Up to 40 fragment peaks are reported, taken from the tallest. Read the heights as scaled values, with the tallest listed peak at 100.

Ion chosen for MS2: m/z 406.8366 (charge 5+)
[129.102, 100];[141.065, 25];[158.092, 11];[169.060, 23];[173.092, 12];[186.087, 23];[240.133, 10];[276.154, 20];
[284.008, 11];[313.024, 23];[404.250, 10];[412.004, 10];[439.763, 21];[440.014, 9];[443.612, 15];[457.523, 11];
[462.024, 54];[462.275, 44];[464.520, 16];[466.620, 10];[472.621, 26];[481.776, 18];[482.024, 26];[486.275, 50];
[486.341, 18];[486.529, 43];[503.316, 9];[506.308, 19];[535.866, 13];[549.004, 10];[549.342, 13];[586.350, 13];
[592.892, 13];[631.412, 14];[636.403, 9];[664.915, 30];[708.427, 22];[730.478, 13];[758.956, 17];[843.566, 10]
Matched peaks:
y12^2	664.915
y13^3	472.621
b2	186.087
b2-17	169.060
y13^2	708.427
y2	276.154
y14^3	506.308
y14^2	758.956
y12^3	443.612
y5	631.412
y6	730.478
y10^2	592.892
y15^3 13C	549.342
y9^2	535.866
a2	158.092
y3	404.250
y15^3	549.004
y7	843.566
y4	503.316
y11^2	636.403
Ranking: {"ANAEKTSGSNVKIVKVKKE": "99%"}
Elemental formula: C87H156N26O29; Monoisotopic mass: 2029.1532 Da; Precursor error: -3.2 ppm; Share of listed intensity explained: 38%; Backbone bonds with an ion: 14 of 18; Measured neutral mass: 2029.147 Da

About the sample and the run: Sample source (organism): Homo sapiens. Fragmented by HCD.